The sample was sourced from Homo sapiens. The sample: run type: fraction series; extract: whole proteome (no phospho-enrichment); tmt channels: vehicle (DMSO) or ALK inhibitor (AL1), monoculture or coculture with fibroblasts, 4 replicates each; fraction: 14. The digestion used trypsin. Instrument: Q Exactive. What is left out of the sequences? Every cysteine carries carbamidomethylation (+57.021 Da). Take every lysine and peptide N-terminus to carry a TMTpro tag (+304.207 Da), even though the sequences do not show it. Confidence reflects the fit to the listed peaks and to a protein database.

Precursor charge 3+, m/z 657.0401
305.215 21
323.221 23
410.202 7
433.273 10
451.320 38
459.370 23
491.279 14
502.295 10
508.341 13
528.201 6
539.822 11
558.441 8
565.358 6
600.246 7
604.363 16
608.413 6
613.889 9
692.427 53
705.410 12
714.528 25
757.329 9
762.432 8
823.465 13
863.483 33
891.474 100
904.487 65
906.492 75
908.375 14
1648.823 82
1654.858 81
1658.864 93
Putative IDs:
#1 GEITGEVRMPSGK (50%)
#2 GELTGEVRMPSGK (50%)
These differ only by I and L, which have the same mass.
Peak annotations (first sequence): y1 451.320, y2 508.341, y4 692.427, y5 823.465, y7++ 539.822, b2 491.279, b3 604.363, b4 705.410, b5 762.432, b6 891.474, a6 863.483, tag ion 305.215